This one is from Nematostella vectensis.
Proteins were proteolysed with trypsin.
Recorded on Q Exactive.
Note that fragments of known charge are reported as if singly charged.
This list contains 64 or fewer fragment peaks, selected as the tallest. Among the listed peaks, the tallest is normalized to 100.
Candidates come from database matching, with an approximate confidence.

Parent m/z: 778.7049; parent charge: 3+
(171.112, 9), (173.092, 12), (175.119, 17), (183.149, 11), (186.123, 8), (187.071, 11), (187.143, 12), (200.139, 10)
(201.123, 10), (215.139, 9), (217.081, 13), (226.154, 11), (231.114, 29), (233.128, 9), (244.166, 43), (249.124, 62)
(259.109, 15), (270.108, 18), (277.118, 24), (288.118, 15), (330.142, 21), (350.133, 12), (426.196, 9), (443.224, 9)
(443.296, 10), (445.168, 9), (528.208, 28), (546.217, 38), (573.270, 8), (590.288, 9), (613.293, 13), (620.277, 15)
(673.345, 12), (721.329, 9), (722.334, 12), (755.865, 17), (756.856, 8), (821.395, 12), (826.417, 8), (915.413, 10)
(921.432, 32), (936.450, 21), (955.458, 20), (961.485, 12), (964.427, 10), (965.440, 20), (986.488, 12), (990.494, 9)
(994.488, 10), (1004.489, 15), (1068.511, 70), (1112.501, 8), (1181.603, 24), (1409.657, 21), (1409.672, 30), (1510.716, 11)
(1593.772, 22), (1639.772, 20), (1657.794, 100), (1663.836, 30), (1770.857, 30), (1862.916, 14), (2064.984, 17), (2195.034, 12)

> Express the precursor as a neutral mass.
That works out to 2333.093 Da: (m/z − 1.00728) × 3.

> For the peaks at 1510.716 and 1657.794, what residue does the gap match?
A residue mass of 147.068, that of phenylalanine (F), matches the observed gap of 147.078.

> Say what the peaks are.
int(AD) 187.071, int(TI-CO) 187.143, int(AK) 200.139, int(TI) 215.139, int(DT) 217.081, y2-H2O 226.154, y2 244.166, a2 249.124, b2-H2O 259.109, int(ADT-H2O) 270.108, b2 277.118, int(ADT) 288.118, b3-H2O 330.142, y4 443.296, b4-H2O 445.168, b5-H2O 546.217, y6 673.345, y14^2 755.865, y8 921.432, y17^2 936.450, b9-H2O 964.427, y9 1068.511, y10 1181.603, y13 1409.672, y14 1510.716, y15-H2O 1639.772, y15 1657.794, y16 1770.857

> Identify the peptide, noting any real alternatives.
EFADTIFTGGNIFTM[Oxidation]DDAKPK, probability 99%